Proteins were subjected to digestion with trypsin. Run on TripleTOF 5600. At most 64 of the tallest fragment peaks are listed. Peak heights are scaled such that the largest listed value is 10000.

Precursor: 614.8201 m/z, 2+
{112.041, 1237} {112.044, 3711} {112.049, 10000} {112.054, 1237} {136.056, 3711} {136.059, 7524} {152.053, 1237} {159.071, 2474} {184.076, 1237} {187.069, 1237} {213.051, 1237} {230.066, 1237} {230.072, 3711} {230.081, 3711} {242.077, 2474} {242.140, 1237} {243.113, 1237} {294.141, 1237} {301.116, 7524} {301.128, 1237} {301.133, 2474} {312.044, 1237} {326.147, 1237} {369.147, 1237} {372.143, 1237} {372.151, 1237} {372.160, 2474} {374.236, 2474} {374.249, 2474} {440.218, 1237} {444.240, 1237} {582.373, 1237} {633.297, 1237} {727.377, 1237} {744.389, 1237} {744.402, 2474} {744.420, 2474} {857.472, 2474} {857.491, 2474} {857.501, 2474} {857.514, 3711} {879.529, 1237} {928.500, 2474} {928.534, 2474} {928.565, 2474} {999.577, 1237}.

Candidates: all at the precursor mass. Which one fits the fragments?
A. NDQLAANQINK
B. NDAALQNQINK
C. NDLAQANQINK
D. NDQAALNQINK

The answer is B.

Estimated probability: 0.99
Identified fragments: {"213.051": "b2-NH3", "230.081": "b2", "301.116": "b3", "372.151": "b4", "374.236": "y3", "727.377": "y6-NH3", "744.402": "y6", "857.491": "y7", "928.534": "y8", "999.577": "y9"}